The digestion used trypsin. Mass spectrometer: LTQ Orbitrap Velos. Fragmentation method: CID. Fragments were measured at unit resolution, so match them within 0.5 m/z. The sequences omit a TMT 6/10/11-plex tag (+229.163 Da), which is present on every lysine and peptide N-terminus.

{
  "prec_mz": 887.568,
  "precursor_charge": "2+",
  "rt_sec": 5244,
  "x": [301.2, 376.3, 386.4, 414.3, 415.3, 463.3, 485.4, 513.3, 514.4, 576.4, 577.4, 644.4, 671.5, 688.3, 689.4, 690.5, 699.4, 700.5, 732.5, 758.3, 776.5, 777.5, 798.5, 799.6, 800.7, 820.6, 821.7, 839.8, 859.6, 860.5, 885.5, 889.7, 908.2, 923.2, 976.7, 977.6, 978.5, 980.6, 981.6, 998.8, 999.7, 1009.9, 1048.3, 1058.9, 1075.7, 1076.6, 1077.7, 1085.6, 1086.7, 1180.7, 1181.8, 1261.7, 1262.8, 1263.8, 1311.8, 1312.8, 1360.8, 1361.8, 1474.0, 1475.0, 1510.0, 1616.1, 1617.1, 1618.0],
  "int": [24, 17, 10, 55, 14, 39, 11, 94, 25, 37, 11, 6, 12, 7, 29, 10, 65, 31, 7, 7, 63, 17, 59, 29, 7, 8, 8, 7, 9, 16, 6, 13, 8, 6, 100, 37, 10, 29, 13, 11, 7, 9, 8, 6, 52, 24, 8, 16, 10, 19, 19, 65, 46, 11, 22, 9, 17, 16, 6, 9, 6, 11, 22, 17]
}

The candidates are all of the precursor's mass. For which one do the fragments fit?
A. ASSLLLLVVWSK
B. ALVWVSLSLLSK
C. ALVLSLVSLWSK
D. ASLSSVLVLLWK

Which one? B, ALVWVSLSLLSK. The b and y ion matches total 5 for A, 20 for B, 9 for C and 3 for D.

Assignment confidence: very strong
Ion assignments: 301.2 [b_1] | 376.3 [y_1] | 386.4 [a_2] | 414.3 [b_2] | 415.3 [b_2 M+1] | 463.3 [y_2] | 485.4 [a_3] | 513.3 [b_3] | 514.4 [b_3 M+1] | 576.4 [y_3] | 577.4 [y_3 M+1] | 671.5 [a_4 or y_4-H2O] | 689.4 [y_4] | 690.5 [y_4 M+1] | 699.4 [b_4] | 700.5 [b_4 M+1] | 758.3 [y_5-H2O] | 776.5 [y_5] | 777.5 [y_5 M+1] | 798.5 [b_5] | 799.6 [b_5 M+1] | 885.5 [b_6] | 889.7 [y_6] | 976.7 [y_7] | 977.6 [y_7 M+1] | 980.6 [b_7-H2O] | 981.6 [b_7-H2O M+1] | 998.8 [b_7] | 999.7 [b_7 M+1] | 1075.7 [y_8] | 1076.6 [y_8 M+1] | 1085.6 [b_8] | 1086.7 [b_8 M+1] | 1180.7 [b_9-H2O] | 1261.7 [y_9] | 1262.8 [y_9 M+1] | 1311.8 [b_10] | 1312.8 [b_10 M+1] | 1360.8 [y_10] | 1361.8 [y_10 M+1] | 1474.0 [y_11]